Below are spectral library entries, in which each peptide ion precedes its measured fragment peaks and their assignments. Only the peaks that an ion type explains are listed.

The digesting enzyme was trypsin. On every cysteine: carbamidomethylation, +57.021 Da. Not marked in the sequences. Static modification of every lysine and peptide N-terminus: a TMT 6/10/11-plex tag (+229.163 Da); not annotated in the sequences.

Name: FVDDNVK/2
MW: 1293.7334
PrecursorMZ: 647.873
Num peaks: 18
120.0796 8 imm F
230.1691 100 whole tag
349.2404 6 a1+
376.2769 9 y1+
377.2371 8 b1+
475.3464 3 y2+
476.3044 8 b2+
589.3846 17 y3+
591.3300 17 b3+
638.8698 5 precursor-H2O++
639.3608 6 precursor-NH3++
704.4104 16 y4+
706.3586 23 b4+
819.4393 12 y5+
820.4012 5 b5+
891.4685 3 a6+
918.5005 16 y6+
919.4684 4 b6+
P(correct): 99%

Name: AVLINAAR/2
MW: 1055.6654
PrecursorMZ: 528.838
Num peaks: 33
112.0865 4 imm R-NH3
115.0860 7 internal AA-CO
143.0804 14 internal AA
157.1084 3 y1-H2O+
158.0912 53 y1-NH3+
175.1177 100 y1+
185.1633 10 internal VL-CO
186.0863 12 internal NA
199.1792 9 internal LI-CO
213.1589 8 internal VL
227.1753 5 internal LI
228.1331 10 internal IN
229.1289 15 y2-NH3+
230.1694 45 whole tag
246.1555 6 y2+
257.1240 3 internal NAA
273.2125 9 a1+
301.2056 11 b1+
317.1909 2 y3+
372.2791 6 a2+
400.2744 15 b2+
414.2083 4 y4-NH3+
431.2330 5 y4+
485.3625 3 a3+
513.3569 36 b3+
544.3174 8 y5+
626.4420 21 b4+
657.4016 12 y6+
712.4924 3 a5+
740.4843 19 b5+
756.4703 13 y7+
783.5242 3 a6+
811.5200 11 b6+
P(correct): 99%